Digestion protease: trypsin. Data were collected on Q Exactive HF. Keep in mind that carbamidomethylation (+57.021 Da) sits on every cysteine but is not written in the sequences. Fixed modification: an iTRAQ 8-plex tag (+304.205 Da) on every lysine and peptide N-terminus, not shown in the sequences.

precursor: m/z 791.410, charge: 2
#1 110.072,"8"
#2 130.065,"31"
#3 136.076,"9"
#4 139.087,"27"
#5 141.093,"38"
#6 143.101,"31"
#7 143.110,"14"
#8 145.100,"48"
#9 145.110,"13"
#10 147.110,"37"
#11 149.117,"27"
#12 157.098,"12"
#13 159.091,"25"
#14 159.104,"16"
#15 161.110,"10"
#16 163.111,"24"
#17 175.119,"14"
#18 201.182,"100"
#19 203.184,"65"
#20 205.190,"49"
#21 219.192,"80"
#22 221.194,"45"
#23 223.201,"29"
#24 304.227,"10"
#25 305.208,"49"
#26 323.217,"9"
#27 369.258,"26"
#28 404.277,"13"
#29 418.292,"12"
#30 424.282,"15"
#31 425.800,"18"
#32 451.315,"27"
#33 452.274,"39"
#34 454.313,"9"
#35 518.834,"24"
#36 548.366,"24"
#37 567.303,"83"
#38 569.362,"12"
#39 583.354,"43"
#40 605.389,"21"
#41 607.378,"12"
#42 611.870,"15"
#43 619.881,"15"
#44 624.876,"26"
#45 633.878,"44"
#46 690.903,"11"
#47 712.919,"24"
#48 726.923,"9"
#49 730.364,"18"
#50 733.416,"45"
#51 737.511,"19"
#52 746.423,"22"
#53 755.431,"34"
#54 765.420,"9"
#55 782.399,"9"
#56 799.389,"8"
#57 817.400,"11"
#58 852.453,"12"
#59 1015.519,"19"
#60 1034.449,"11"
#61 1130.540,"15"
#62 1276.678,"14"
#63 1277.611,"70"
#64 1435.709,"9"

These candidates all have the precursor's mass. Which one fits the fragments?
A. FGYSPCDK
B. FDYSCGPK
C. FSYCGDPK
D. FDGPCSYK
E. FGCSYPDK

It is B, FDYSCGPK. The b and y ion matches total 3 for A, 12 for B, 5 for C, 5 for D and 3 for E.

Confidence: 99%
What each peak is:
- imm. Y, 136.076
- whole tag, 305.208
- a1, 424.282
- y1, 451.315
- b1, 452.274
- y2, 548.366
- b2, 567.303
- y3, 605.389
- b3, 730.364
- y4, 765.420
- p-H2O^2+, 782.399
- b4-H2O, 799.389
- b4, 817.400
- y5, 852.453
- y6, 1015.519
- b6, 1034.449
- y7, 1130.540